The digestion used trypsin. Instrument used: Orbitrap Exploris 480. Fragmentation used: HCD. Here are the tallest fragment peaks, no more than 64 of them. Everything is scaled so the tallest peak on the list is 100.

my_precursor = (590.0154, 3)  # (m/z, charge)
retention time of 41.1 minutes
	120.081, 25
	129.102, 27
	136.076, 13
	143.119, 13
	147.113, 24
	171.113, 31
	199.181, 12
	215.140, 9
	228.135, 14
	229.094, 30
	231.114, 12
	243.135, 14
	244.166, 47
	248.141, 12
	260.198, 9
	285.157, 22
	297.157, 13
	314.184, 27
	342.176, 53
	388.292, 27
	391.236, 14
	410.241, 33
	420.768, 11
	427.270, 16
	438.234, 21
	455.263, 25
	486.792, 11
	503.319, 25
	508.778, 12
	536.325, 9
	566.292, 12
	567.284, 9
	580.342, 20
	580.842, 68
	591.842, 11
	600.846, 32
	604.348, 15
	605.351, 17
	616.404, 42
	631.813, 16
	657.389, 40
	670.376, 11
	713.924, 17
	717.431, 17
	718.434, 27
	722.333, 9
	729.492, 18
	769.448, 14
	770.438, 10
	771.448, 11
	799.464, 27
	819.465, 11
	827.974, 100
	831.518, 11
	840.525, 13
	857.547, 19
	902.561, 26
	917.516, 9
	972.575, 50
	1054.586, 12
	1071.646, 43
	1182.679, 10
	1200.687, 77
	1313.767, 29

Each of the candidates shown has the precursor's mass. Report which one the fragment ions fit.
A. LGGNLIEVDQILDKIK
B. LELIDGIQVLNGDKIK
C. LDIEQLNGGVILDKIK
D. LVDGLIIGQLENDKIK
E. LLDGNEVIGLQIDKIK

Option A. How many b and y ions match? 22 for A, 6 for B, 8 for C, 5 for D and 8 for E.

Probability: 99%
Marked peaks: 147.113 y1 +K, 260.198 y2 +I, 388.292 y3 +K, 503.319 y4 +D, 616.404 y5 +L, 729.492 y6 +I, 857.547 y7 +Q, 972.575 y8 +D, 486.792 y8^2+, 1071.646 y9 +V, 536.325 y9^2+, 1200.687 y10 +E, 600.846 y10^2+, 1313.767 y11 +I, 657.389 y11^2+, 713.924 y12^2+ +L, 799.464 y14^2+ +GN, 827.974 y15^2+ +G, 171.113 b2 +LG, 228.135 b3 +G, 342.176 b4 +N, 455.263 b5 +L, 129.102 y1-18, 840.525 y7-17, 420.768 y7-17^2+, 1182.679 y10-18, 591.842 y10-18^2+, 819.465 y15-17^2+, 438.234 b5-17, 143.119 a2, 314.184 a4, 427.270 a5, 215.140 int(IE-28), 229.094 int(GGN), 243.135 int(IE), 285.157 int(GNL)